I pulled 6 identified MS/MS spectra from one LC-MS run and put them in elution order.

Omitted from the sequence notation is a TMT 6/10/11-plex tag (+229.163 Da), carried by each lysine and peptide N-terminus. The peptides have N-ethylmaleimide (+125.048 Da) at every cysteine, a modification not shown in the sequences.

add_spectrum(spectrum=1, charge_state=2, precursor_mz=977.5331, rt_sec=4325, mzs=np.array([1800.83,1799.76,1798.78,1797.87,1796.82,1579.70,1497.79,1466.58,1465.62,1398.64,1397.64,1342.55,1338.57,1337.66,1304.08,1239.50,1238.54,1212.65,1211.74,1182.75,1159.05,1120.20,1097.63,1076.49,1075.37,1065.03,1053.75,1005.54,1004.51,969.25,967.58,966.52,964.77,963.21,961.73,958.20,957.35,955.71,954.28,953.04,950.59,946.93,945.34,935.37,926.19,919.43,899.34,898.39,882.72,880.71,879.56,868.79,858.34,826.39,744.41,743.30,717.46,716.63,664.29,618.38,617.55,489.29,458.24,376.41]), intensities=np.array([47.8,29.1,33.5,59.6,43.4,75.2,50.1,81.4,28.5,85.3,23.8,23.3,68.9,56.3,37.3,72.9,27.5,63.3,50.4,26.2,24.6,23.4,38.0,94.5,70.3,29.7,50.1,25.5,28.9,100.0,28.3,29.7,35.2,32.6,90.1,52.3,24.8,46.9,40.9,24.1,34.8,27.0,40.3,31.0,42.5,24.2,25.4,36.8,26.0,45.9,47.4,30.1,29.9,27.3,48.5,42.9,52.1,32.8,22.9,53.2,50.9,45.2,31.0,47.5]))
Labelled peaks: 376.41 = y1, 458.24 = b1, 489.29 = y2, 617.55 = y3, 716.63 = y4, 743.30 = b4, 879.56 = y5, 950.59 = y6, 1004.51 = b6, 1075.37 = b7, 1097.63 = y7, 1211.74 = y8, 1238.54 = b8, 1337.66 = b9, 1397.64 = y10, 1465.62 = b10
Peptide call: CVGENFAYVQIK (confidence 0.99)
Calculated monoisotopic mass: 1953.0436 Da | Matched intensity: 24% | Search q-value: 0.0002 | Neutral mass: 1953.052 Da | Order not fixed by the main ion series: G3-E4

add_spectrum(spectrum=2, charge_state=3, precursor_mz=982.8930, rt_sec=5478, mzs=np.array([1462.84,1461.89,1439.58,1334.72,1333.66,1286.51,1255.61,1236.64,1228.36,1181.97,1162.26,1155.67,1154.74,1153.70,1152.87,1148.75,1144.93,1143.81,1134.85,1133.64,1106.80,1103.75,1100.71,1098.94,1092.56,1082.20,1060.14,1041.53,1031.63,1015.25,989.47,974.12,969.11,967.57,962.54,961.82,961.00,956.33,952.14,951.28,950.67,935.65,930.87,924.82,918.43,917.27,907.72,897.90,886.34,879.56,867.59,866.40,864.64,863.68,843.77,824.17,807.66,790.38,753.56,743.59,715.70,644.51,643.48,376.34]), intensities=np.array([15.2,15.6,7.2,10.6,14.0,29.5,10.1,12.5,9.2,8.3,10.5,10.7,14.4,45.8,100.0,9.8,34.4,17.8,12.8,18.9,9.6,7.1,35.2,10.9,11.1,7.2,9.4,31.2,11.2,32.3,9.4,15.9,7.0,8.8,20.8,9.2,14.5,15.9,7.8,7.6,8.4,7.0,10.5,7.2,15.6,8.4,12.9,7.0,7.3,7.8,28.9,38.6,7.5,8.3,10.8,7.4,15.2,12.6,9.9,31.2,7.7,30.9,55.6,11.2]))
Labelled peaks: 376.34 = y1, 643.48 = y4, 644.51 = y4 isotope, 743.59 = y12^2, 753.56 = b7, 790.38 = y5, 807.66 = y13^2, 866.40 = b8, 907.72 = y15^2, 918.43 = y6, 935.65 = a9, 1015.25 = b20^2, 1031.63 = y7, 1041.53 = y18^2, 1133.64 = b11, 1143.81 = b22-H2O^2, 1152.87 = b22^2, 1286.51 = b25^2, 1333.66 = b13, 1334.72 = b13 isotope, 1461.89 = b14, 1462.84 = b14 isotope
Peptide call: GPAIGGALPGISIQGPEGNLQM(+15.99)PGIK (confidence 0.90)
Calculated monoisotopic mass: 2945.6414 Da | Matched intensity: 51% | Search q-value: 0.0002 | Neutral mass: 2945.657 Da | Order not fixed by the main ion series: G1-A7, P9-I11, S12-I13, G15-N19, P23-I25

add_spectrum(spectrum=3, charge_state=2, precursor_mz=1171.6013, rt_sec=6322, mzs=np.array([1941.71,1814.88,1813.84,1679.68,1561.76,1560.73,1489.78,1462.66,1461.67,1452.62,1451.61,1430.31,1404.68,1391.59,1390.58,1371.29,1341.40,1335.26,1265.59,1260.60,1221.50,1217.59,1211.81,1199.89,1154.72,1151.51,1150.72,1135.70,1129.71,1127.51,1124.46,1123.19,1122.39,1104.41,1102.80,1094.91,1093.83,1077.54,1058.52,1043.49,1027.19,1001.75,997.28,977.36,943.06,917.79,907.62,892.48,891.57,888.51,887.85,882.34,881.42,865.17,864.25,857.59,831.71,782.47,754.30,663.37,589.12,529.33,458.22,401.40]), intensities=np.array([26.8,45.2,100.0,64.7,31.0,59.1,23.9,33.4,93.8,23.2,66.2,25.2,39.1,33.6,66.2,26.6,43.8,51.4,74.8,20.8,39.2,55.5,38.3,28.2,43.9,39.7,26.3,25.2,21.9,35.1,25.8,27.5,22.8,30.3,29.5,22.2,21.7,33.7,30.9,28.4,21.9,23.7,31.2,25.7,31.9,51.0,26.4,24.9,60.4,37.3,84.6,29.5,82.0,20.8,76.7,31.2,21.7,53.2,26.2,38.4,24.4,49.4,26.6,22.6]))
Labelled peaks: 401.40 = y3, 458.22 = b1, 529.33 = b2, 663.37 = y5, 754.30 = a5, 782.47 = b5, 881.42 = b6, 882.34 = b6 isotope, 891.57 = y7, 892.48 = y7 isotope, 907.62 = y17^2, 943.06 = y18^2, 1077.54 = y9, 1265.59 = b10, 1404.68 = y12, 1451.61 = b12, 1452.62 = b12 isotope, 1461.67 = y13, 1462.66 = y13 isotope, 1560.73 = y14, 1561.76 = y14 isotope, 1679.68 = b14, 1813.84 = y17, 1814.88 = y17 isotope
Peptide call: CAPGVVGPTEADIDFDIIR (confidence 0.99)
Calculated monoisotopic mass: 2341.1827 Da | Matched intensity: 45% | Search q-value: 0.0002 | Neutral mass: 2341.188 Da | Order not fixed by the main ion series: P3-V5, P8-E10, A11-D12, I13-D14, F15-D16, I17-R19

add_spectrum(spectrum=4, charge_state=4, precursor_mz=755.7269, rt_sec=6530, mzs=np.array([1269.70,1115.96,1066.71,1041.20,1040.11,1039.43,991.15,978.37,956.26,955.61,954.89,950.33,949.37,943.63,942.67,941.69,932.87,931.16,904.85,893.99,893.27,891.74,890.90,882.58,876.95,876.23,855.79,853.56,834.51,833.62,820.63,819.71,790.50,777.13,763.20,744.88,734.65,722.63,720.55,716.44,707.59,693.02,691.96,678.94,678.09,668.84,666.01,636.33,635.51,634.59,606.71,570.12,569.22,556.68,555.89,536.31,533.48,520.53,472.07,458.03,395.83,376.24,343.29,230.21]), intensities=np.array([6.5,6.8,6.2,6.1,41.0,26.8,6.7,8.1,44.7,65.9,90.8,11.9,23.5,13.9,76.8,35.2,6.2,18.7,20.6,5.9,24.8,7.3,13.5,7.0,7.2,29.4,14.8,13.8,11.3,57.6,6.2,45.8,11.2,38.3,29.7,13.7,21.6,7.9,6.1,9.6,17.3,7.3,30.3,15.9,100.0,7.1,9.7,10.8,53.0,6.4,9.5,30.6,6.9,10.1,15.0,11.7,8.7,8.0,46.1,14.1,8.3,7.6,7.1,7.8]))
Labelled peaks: 343.29 = b1, 376.24 = y1, 395.83 = y3^2, 472.07 = b4^2, 520.53 = b5^2, 533.48 = y5^2, 570.12 = b6^2, 635.51 = y7^2, 678.09 = b8^2, 691.96 = y8^2, 716.44 = y2-NH3, 734.65 = b9^2, 763.20 = b10^2, 777.13 = y10^2, 790.50 = y3, 819.71 = b11^2, 833.62 = y11^2, 855.79 = y17^3, 876.23 = b12^2, 890.90 = y12^2, 893.27 = y18^3, 904.85 = b13^2, 941.69 = y13^2, 942.67 = b4, 943.63 = b4 isotope, 978.37 = b14^2, 991.15 = y14^2, 1040.11 = y15^2, 1115.96 = b16^2, 1269.70 = y7
Peptide call: ILKEPVTDIGLLGFFQGKK (confidence 0.99)
Calculated monoisotopic mass: 3018.8657 Da | Matched intensity: 60% | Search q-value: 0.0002 | Neutral mass: 3018.878 Da | Order not fixed by the main ion series: K3-E4, F15-Q16, G17-K18

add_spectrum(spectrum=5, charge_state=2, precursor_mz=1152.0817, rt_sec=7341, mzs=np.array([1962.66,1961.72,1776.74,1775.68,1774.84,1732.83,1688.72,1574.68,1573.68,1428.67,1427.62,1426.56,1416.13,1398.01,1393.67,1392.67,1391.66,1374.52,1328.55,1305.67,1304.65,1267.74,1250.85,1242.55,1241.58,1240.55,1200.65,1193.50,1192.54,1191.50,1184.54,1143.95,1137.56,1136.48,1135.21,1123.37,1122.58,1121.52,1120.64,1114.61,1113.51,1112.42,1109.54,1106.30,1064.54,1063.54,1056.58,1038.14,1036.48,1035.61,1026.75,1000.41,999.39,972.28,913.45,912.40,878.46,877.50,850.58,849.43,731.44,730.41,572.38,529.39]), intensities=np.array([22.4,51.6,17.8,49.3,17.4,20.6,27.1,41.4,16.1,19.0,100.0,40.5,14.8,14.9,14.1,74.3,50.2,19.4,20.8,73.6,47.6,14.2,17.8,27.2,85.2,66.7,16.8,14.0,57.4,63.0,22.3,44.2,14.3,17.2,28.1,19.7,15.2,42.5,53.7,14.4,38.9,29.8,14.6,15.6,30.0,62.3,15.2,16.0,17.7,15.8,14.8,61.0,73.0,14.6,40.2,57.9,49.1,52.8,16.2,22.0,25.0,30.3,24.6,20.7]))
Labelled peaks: 529.39 = b2, 572.38 = y4, 730.41 = b4, 849.43 = a5, 877.50 = b5, 912.40 = y7, 913.45 = y7 isotope, 999.39 = y8, 1035.61 = a6, 1063.54 = b6, 1064.54 = b6 isotope, 1112.42 = y9, 1120.64 = b7, 1121.52 = b7 isotope, 1191.50 = b8, 1192.54 = b8 isotope, 1240.55 = y11, 1304.65 = b9, 1391.66 = b10, 1426.56 = y12, 1573.68 = y13, 1774.84 = y15
Peptide call: LWSNFWGALSPNEYYAR (confidence 0.99)
Calculated monoisotopic mass: 2302.1374 Da | Matched intensity: 43% | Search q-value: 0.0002 | Neutral mass: 2302.149 Da | Order not fixed by the main ion series: L1-W2, S3-N4, P11-E13, Y14-R17

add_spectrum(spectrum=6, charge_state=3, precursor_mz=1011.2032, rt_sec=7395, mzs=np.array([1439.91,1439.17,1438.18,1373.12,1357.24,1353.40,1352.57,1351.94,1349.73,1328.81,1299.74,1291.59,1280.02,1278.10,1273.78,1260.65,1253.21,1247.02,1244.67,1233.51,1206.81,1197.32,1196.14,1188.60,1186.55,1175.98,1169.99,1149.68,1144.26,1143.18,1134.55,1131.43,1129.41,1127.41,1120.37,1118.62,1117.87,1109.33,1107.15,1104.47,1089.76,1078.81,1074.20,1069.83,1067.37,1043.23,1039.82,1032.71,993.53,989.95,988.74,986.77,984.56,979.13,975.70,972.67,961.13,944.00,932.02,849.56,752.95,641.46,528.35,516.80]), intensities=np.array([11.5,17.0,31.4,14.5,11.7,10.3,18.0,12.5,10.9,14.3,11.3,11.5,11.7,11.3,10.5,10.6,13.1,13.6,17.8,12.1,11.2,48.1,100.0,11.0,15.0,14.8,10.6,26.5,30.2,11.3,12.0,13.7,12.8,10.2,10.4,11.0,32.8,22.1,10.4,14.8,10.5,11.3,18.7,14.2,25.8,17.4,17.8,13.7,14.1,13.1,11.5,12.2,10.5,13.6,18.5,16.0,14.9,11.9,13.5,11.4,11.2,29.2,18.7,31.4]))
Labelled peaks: 516.80 = y4^2, 528.35 = b3, 641.46 = b4, 1032.71 = y4, 1074.20 = y12^2, 1196.14 = y14^2, 1299.74 = b9, 1328.81 = b17^2, 1352.57 = y17^2
Peptide call: VAQIPFCGEIDCEDWIKK (confidence 0.90)
Calculated monoisotopic mass: 3030.5803 Da | Matched intensity: 24% | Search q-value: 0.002 | Neutral mass: 3030.588 Da | Order not fixed by the main ion series: A2-Q3, P5-F6, C7-E9, I10-D14, W15-K17

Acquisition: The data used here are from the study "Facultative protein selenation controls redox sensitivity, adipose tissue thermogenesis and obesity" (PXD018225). This sample is of Mus musculus origin. Digestion protease: trypsin. Run on LTQ Orbitrap Velos, fragmented with CID. The fragment scans are low resolution (about ±0.5 m/z).